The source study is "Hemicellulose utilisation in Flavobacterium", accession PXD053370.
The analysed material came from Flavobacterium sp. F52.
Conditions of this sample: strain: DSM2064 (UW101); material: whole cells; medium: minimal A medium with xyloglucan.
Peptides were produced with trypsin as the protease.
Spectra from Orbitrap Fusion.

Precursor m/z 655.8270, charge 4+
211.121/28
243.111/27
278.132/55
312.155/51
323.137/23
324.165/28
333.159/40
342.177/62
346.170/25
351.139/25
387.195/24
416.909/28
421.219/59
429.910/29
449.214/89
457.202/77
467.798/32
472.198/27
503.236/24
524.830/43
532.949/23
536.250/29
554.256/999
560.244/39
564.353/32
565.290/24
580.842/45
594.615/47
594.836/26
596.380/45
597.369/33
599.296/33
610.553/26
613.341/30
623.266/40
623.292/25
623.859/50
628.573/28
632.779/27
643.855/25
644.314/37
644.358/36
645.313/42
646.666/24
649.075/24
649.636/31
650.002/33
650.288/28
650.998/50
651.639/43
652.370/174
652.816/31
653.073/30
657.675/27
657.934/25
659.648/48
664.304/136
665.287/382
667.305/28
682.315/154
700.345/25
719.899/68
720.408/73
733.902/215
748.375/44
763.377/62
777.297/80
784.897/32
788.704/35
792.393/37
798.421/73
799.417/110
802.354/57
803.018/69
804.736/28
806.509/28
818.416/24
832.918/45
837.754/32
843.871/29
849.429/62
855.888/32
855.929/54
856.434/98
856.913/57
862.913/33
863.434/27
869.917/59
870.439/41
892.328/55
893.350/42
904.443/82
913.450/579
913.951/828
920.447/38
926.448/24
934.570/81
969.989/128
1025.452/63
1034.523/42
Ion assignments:
- y2, 243.111
- y3, 342.177
- y4, 457.202
- y5, 554.256
- y6, 682.315
- y9, 1025.452
- y15++, 843.871
- b5, 596.380
- b7, 806.509
- b8, 934.570
- b11++, 623.859
- b12++, 652.370
- b13++, 733.902
- b14++, 798.421
- b15++, 855.929
- b16++, 913.450
- b17++, 969.989
- y3-H2O, 324.165
- y5-H2O, 536.250
- y6-H2O, 664.304
- y6-NH3, 665.287
- b12-NH3++, 643.855
- b16-H2O++, 904.443
- internal PDV, 312.155
- internal PDVH, 449.214
- internal PKPIQ, 564.353
- b12-NH3++ 13C, 644.358
- b15++ 13C, 856.434
- b16++ 13C, 913.951
First choice: IEKPKPIQPQSGYEDDIQPDVHS - 99%
Elemental formula: C115H178N30O40; Monoisotopic mass: 2619.2817 Da; Precursor mass error: -1.1 ppm; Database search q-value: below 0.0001; Neutral mass: 2619.279 Da; Order not fixed by the main ion series: I1-K5, P6-I7, P9-S11, H22-S23